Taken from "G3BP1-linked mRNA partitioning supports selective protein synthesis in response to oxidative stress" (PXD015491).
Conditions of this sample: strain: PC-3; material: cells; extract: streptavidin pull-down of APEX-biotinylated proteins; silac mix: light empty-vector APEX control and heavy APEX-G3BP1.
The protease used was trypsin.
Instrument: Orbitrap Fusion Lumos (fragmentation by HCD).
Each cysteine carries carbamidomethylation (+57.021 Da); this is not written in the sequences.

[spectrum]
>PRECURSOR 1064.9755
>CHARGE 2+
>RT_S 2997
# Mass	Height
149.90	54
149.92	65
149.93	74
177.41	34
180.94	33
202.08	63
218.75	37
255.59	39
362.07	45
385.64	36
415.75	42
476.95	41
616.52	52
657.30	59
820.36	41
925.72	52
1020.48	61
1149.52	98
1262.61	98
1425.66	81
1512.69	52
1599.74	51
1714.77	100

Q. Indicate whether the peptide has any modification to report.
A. Modified: yes (a heavy SILAC label on R18).

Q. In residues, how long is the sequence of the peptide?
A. Number of residues: 18.

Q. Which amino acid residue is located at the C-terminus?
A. The residue is arginine (R).

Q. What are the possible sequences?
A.
1. NSNVDSSYLESLYQSCPR(+10) [0.99]

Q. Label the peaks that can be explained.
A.
| m/z | ion |
|---|---|
| 657.30 | y5 |
| 820.36 | y6 |
| 1020.48 | y8 |
| 1149.52 | y9 |
| 1262.61 | y10 |
| 1425.66 | y11 |
| 1512.69 | y12 |
| 1599.74 | y13 |
| 1714.77 | y14 |
| 202.08 | b2 |

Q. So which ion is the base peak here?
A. Ion y14 is the peak at m/z 1714.77: the last 14 residues (DSSYLESLYQSCPR), charge 1+.